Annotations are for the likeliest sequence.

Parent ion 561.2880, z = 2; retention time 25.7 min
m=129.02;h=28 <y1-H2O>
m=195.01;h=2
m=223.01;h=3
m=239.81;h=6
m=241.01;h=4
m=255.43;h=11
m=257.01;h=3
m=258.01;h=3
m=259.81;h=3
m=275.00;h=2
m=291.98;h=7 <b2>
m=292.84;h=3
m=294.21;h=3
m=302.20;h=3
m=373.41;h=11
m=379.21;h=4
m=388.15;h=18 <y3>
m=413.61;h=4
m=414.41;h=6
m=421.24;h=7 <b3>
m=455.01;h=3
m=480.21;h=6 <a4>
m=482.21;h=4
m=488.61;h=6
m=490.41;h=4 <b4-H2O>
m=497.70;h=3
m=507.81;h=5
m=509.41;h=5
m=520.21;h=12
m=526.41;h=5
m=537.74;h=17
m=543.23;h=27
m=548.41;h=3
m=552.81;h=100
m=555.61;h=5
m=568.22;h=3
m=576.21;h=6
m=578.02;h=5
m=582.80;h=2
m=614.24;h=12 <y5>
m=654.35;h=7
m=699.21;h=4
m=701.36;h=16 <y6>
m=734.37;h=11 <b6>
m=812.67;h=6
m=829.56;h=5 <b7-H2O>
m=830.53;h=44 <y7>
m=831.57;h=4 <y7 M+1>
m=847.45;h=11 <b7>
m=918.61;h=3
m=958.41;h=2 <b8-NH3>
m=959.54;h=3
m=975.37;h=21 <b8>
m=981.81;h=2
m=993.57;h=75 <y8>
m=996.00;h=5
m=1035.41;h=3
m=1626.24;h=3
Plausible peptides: {"KYESPEIQK": 0.99}
Molecular formula: C50H80N12O17
Explained intensity: 46%
Cleavages seen: 7 of 8
Neutral mass: 1120.561 Da

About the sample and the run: Source species: Desulfonema magnum str. Montpellier. Cell pellets lysed in urea/thiourea buffer, reduced, alkylated, in-solution trypsin digest (1 µg); nanoLC trap-column with 25 cm C18 column, 240 min gradient; captive spray ESI, amaZon speed ETD ion trap, positive mode, top-20 MS/MS. Sample details: material: cells; medium: propionate; extract: whole-cell lysate, in-solution tryptic digest (shotgun). The protease used was trypsin. The data come from Bruker Daltonics amaZon series. The fragment scans are low resolution (about ±0.5 m/z).